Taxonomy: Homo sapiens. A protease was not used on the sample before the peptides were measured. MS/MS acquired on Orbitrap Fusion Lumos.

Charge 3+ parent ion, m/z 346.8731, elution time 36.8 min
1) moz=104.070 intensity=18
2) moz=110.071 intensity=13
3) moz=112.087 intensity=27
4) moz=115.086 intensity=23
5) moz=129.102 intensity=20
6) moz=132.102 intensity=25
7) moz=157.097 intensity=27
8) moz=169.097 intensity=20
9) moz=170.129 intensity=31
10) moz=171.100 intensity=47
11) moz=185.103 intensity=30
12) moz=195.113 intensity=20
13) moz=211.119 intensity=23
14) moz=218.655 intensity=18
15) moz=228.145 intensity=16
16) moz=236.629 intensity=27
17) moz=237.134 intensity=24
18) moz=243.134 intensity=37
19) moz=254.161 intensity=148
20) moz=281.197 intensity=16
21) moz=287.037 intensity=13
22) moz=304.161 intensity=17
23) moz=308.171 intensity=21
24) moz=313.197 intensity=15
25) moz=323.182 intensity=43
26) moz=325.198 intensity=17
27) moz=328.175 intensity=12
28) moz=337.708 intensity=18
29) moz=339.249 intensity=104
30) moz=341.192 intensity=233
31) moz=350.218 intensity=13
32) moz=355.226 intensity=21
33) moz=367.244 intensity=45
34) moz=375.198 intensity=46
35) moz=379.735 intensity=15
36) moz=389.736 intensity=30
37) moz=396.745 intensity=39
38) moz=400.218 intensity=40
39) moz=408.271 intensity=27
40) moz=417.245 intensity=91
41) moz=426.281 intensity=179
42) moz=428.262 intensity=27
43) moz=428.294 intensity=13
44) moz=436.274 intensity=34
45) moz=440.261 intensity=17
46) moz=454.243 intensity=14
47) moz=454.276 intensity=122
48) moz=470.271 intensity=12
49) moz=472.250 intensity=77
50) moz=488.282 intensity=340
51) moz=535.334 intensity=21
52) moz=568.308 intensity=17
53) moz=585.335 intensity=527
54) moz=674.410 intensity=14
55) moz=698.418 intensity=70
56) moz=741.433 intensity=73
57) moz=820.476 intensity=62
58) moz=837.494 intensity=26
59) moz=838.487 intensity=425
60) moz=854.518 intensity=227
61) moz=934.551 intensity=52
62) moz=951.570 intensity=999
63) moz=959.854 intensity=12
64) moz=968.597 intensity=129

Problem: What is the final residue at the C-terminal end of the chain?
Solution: L/I = leucine or isoleucine.

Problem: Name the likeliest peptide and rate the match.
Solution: SPRLPAREL
Match probability: 99%

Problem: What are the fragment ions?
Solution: y1 at 132.102; y3 at 417.245; y4 at 488.282; y5 at 585.335; y6 at 698.418; y7 at 854.518; y8 at 951.570; b3 at 341.192; b3(2+) at 171.100; b4 at 454.276; b7(2+) at 389.736; y2-H2O at 243.134; y3-NH3 at 400.218; y4-H2O at 470.271; y5-NH3 at 568.308; y7-NH3 at 837.494; y8-NH3 at 934.551; b3-H2O at 323.182; a2 at 157.097; a3 at 313.197; a4 at 426.281; int PA at 169.097; int AR at 228.145; int PR at 254.161; int PAR at 325.198; int PRL at 367.244; int PARE at 454.243; int PRLPA at 535.334; imm(R-NH3) at 112.087

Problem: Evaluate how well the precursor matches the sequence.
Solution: Against the calculated m/z of 346.8733, the error is -0.7 ppm.

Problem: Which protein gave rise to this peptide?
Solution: Iron-sulfur cluster assembly enzyme ISCU (ISCU, Q9H1K1), residues 20 to 28.